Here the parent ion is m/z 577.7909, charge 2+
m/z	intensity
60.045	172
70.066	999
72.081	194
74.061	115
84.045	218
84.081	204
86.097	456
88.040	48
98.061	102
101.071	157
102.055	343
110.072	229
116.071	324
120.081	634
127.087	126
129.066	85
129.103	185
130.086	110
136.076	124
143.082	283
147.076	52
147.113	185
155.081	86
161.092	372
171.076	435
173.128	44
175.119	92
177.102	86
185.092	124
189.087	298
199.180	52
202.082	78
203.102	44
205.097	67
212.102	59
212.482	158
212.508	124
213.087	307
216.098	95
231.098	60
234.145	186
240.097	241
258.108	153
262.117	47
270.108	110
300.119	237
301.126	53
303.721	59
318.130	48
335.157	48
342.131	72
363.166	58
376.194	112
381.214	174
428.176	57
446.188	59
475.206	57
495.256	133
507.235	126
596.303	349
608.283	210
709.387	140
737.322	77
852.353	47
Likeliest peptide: STEQITNFSK
Match probability: 99%
Mods: none
Chemical formula: C49H79N13O19
Calculated monoisotopic mass: 1153.5615 Da
Error: +5.0 ppm
Explained peaks:
120.08 → immonium F
86.10 → immonium L/I
171.08 → b2-18
161.09 → a2
596.30 → y5
102.06 → immonium E
189.09 → b2
300.12 → b3-18
84.05 → immonium E-18
84.08 → immonium K-17
234.15 → y2
129.10 → y1-18
147.11 → y1
381.21 → y3
60.05 → a1
101.07 → immonium Q
709.39 → y6
495.26 → y4
74.06 → immonium T
130.09 → y1-17
446.19 → b4
363.17 → internal-TNF
428.18 → b4-18
318.13 → b3

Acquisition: Species: Fructobacillus tropaeoli. Sample details: strain: CRL 2034; material: cell-free extract; medium: MRSf; time: 24 h growth; extract: size-exclusion chromatography selenium peak fraction, trypsin digest. Enzyme: trypsin. Fragmentation by HCD; spectra measured on Q Exactive HF.